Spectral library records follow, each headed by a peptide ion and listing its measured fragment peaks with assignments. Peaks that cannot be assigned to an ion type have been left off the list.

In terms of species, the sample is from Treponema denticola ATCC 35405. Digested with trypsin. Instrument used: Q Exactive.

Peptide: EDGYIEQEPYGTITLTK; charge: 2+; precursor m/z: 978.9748
129.102 29 y1-H2O
130.086 8 y1-NH3
136.076 100 imm(Y)
147.113 26 y1
187.144 10 internal-TI-CO
215.139 33 internal-TI
227.066 25 b2-H2O
233.129 7 internal-PY-CO
240.098 15 internal-EQ-H2O
243.133 14 internal-IE
245.076 8 b2
248.160 22 y2
249.160 11 internal-YI-CO
258.109 13 internal-EQ
261.124 8 internal-PY
277.155 10 internal-YI
284.086 15 b3-H2O
302.098 31 b3
328.223 32 internal-ITL
336.119 13 internal-DGY
361.246 8 y3
437.166 32 a4
447.149 16 b4-H2O
462.292 22 y4
465.160 20 b4
575.376 10 y5
633.321 8 internal-PYGTIT
676.424 6 y6
733.441 9 y7
975.551 8 y9-H2O
993.562 57 y9
1104.592 8 y10-H2O
1122.613 10 y10
1379.712 14 y12
Estimated confidence: 0.99

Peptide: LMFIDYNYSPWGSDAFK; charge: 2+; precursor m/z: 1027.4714
120.081 64 imm(F)
129.102 13 y1-H2O
130.086 8 y1-NH3
136.076 19 imm(Y)
147.113 16 y1
159.091 7 imm(W)
217.137 78 a2
229.118 6 internal-ID
233.165 36 internal-FI-CO
245.132 100 b2
251.101 7 internal-YS
256.145 11 internal-PW-CO
261.159 14 internal-FI
274.103 4 internal-SDA
278.113 16 internal-YN
284.139 15 internal-PW
294.181 14 y2
331.124 9 internal-GSDA
341.159 8 internal-PWG
365.218 15 y3
376.187 23 internal-FID
392.201 29 b3
393.140 9 internal-DYN
428.194 9 internal-SPWG
480.246 10 y4
507.228 6 internal-MFID
543.219 23 internal-PWGSD
556.203 4 internal-DYNY
567.277 13 y5
614.255 9 internal-PWGSDA
624.298 34 y6
810.377 10 y7
889.420 6 y8-H2O
907.430 56 y8
976.455 4 y9-H2O
994.461 25 y9
1157.524 9 y10
1271.567 7 y11
1434.631 4 y12
1549.658 4 y13
Estimated confidence: 0.99

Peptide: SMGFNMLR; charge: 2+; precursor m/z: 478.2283
120.081 92 imm(F)
158.092 12 y1-NH3
175.119 54 y1
191.085 61 a2
219.080 16 b2
271.176 11 y2-NH3
276.102 6 b3
288.203 18 y2
319.140 21 internal-GFN
419.243 7 y3
450.179 5 internal-MGFN
516.259 9 y4-NH3
533.287 20 y4
680.355 11 y5
720.352 6 y6-NH3
737.376 100 y6
Estimated confidence: 0.99

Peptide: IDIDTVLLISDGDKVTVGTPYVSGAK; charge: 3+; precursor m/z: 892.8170
129.102 68 y1-H2O
130.086 12 y1-NH3
136.076 12 imm(Y)
147.113 22 y1
185.165 10 internal-VL-CO
199.071 9 internal-DT-H2O
199.180 28 internal-LL-CO
201.123 94 a2
213.159 21 internal-VL
217.082 23 internal-DT
218.150 11 y2
227.175 36 internal-LL
229.118 100 b2
233.128 18 internal-PY-CO
244.129 9 internal-DK
261.123 22 internal-PY
275.171 26 y3
298.139 46 internal-DTV-H2O
312.155 25 internal-IDT-H2O
314.207 26 a3
316.150 36 internal-DTV
326.243 12 internal-VLL
330.166 21 internal-IDT
342.203 16 b3
344.146 15 internal-DID
360.191 15 internal-PYV
362.203 74 y4
375.114 17 internal-SDGD
427.290 11 internal-TVLL
429.235 43 a4
445.192 24 internal-DIDT
457.229 14 b4
461.272 30 y5
540.266 11 b5-H2O
558.277 10 b5
639.334 14 b6-H2O
657.345 21 b6
721.387 81 y7
822.436 13 y8
861.445 10 y9-H2O
879.456 59 y9
978.524 22 y10
1079.571 43 y11
1178.640 16 y12
1680.849 11 y17
Estimated confidence: 0.99